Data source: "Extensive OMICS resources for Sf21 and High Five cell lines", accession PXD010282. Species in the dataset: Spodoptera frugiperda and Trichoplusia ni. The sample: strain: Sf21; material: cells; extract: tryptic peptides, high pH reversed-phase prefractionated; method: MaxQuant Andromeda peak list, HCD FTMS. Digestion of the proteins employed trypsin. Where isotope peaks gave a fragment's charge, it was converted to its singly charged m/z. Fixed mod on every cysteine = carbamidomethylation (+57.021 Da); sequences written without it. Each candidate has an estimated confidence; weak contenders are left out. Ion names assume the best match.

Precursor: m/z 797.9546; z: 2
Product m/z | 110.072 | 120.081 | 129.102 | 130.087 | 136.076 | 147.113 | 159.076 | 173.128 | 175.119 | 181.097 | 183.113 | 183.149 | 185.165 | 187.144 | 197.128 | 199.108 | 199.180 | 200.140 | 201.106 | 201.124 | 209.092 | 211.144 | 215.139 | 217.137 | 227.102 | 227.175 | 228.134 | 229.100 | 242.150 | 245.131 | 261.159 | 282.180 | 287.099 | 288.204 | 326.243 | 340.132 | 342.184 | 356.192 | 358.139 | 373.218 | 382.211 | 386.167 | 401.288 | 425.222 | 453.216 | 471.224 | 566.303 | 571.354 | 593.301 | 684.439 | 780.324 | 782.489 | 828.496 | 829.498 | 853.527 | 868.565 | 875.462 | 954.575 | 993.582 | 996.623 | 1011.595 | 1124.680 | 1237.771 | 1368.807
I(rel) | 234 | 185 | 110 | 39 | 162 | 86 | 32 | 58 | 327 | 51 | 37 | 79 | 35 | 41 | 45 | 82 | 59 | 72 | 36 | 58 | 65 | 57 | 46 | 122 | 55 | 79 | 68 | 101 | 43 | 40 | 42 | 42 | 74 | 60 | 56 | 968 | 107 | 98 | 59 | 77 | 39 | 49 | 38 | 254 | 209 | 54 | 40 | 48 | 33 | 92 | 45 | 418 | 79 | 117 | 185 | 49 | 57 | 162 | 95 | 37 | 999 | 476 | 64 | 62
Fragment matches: [(159.076, "GT internal"), (175.119, "y1"), (199.108, "a2"), (199.180, "LL-CO internal"), (201.106, "PM-CO internal"), (209.092, "b2-H2O"), (217.137, "ML-CO internal"), (227.102, "b2"), (227.175, "LL internal"), (229.100, "PM internal"), (245.131, "ML internal"), (288.204, "y2"), (340.132, "b3-H2O"), (342.184, "PML internal"), (382.211, "PNGI internal"), (401.288, "y3"), (453.216, "b4-H2O"), (471.224, "b4"), (566.303, "b5-H2O"), (782.489, "y7"), (853.527, "y8"), (954.575, "y9"), (993.582, "y10-H2O"), (1011.595, "y10"), (1124.680, "y11"), (1237.771, "y12"), (1368.807, "y13")]
Proposed sequence: EPMLLGTAPNGIIIR
Match probability: 0.99
Competing matches: none in contention
Molecular formula: C71H123N19O20S
Calculated monoisotopic mass: 1593.8912 Da
Explained intensity: 64%
Bonds covered: 10 of 14
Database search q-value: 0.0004
Neutral mass: 1593.895 Da
Stretches of unproven order: E1-P2, P9-I12